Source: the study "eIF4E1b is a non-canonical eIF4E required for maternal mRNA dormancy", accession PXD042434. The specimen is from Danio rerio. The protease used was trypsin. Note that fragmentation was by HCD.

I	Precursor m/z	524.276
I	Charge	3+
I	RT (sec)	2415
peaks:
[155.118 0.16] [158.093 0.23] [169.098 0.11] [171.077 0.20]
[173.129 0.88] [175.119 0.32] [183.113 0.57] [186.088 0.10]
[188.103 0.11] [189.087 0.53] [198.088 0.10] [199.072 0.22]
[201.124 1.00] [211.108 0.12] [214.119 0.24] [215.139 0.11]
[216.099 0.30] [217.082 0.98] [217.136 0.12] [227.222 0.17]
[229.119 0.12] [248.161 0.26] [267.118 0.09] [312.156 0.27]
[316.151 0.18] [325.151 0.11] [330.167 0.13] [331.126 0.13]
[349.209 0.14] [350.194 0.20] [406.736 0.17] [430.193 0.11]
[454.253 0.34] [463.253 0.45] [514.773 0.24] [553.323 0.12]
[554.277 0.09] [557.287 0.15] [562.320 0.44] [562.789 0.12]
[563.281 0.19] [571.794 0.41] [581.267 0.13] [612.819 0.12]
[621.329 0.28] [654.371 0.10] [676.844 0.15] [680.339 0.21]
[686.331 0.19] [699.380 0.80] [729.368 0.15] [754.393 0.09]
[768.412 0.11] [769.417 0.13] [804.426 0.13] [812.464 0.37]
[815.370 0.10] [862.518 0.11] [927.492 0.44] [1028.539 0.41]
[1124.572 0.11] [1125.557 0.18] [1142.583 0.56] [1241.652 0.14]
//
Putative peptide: LSEVNTDIHVNTTK
Certainty: firm
Other contenders: -
Calculated monoisotopic mass: 1569.7999 Da
Explained intensity: 77%
Bond coverage: 12 of 13
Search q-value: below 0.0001
Protein's organism: Danio rerio
Order not fixed by the main ion series: T13-K14
Fragment ions: 173.129 a2 | 183.113 b2-H2O | 188.103 int. NT-CO | 189.087 int. SE-CO | 198.088 int. NT-H2O | 199.072 int. SE-H2O | 201.124 b2 | 211.108 int. EV-H2O | 214.119 int. VN | 216.099 int. NT | 217.082 int. SE | 229.119 int. EV | 248.161 y2 | 312.156 b3-H2O | 316.151 int. SEV | 330.167 b3 | 331.126 int. NTD | 349.209 y3 | 350.194 y6++ | 406.736 y7++ | 430.193 int. SEVN | 463.253 y4 | 514.773 y9++ | 562.320 y5 | 562.789 y10-H2O++ | 563.281 y10-NH3++ | 571.794 y10++ | 612.819 y11-NH3++ | 621.329 y11++ | 676.844 y12-H2O++ | 699.380 y6 | 729.368 y13++ | 812.464 y7 | 927.492 y8 | 1028.539 y9 | 1124.572 y10-H2O | 1125.557 y10-NH3 | 1142.583 y10 | 1241.652 y11